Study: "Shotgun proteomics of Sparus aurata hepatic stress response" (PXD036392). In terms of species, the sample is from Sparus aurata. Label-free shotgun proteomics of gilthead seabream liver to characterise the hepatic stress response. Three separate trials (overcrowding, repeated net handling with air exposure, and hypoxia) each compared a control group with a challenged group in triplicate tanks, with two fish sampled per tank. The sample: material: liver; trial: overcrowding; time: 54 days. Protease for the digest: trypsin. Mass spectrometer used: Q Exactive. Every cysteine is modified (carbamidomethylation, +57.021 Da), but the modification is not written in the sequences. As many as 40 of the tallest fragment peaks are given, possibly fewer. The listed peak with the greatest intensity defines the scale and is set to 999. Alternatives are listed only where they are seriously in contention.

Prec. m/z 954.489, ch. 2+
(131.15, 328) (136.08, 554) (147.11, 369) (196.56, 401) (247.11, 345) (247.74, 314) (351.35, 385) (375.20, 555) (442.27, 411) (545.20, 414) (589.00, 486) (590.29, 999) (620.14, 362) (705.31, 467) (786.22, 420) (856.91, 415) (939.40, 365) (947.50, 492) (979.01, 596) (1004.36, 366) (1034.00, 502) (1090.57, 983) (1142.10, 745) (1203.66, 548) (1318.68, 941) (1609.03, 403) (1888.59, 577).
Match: SRVDFLQLMIDSQNNK (90%)
PTMs: none
Formula: C81H134N24O27S
Explained intensity: 35%
Bonds covered: 5 of 15
Neutral mass: 1906.963 Da
Fragment matches: 147.11 = y1, 375.20 = y3, 590.29 = y5, 705.31 = y6, 1090.57 = b9, 1203.66 = b10, 1318.68 = b11